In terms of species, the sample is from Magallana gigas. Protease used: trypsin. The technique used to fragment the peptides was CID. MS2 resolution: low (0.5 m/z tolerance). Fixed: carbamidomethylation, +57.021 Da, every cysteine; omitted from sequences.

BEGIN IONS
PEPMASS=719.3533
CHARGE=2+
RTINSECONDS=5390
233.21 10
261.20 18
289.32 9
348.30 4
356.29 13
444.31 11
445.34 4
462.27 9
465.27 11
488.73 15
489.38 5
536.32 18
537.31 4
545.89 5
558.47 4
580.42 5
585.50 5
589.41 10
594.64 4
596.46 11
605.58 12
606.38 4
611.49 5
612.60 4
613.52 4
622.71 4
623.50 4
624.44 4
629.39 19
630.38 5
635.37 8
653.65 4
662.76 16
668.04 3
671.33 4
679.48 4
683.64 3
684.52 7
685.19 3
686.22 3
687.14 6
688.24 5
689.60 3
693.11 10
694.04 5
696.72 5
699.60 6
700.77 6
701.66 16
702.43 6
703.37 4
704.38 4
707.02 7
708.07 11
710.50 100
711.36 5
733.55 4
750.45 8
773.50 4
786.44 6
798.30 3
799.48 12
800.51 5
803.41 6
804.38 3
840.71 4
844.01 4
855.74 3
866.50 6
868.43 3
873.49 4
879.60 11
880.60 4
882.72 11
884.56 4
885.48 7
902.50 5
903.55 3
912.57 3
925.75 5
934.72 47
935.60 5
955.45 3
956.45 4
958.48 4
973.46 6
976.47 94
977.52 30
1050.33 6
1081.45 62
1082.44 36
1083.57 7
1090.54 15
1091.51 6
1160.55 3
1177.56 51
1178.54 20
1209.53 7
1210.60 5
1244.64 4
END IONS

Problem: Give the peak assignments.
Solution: 710.50 -> p-H2O²⁺ | 976.47 -> y10 | 1177.56 -> y12 | 977.52 -> y10 iso1 | 1178.54 -> y12 iso1 | 536.32 -> y6 | 261.20 -> y3 or b2 | 662.76 -> y13²⁺ | 488.73 -> y10²⁺ | 1090.54 -> y11 | 879.60 -> y9 | 465.27 -> y5 | 444.31 -> b4-H2O | 589.41 -> y12²⁺ | 233.21 -> a2 | 462.27 -> b4 | 635.37 -> y7 | 750.45 -> y8 | 885.48 -> b8-NH3 | 973.46 -> b9 | 803.41 -> b7 | 1091.51 -> y11 iso1 | 786.44 -> b7-NH3 | 902.50 -> b8 | 880.60 -> y9 iso1 | 348.30 -> b3 | 956.45 -> b9-NH3 | 671.33 -> b6-NH3 | 537.31 -> y6 iso1 | 958.48 -> y10-H2O | 804.38 -> b7 iso1 | 955.45 -> b9-H2O | 903.55 -> b8 iso1

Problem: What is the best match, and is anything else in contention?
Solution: IFSNPEDVAGFGGK
Confidence: 0.99

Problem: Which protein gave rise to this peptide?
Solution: Microsomal glutathione S-transferase 1 (A0A8W8LAE1), residues 41 to 54 (not unique: other genes encoding it, 2).

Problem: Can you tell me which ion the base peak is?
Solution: At m/z 710.50: p-H2O²⁺, corresponding to the whole peptide after loss of water.

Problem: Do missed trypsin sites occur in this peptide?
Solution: Missed cleavages: none.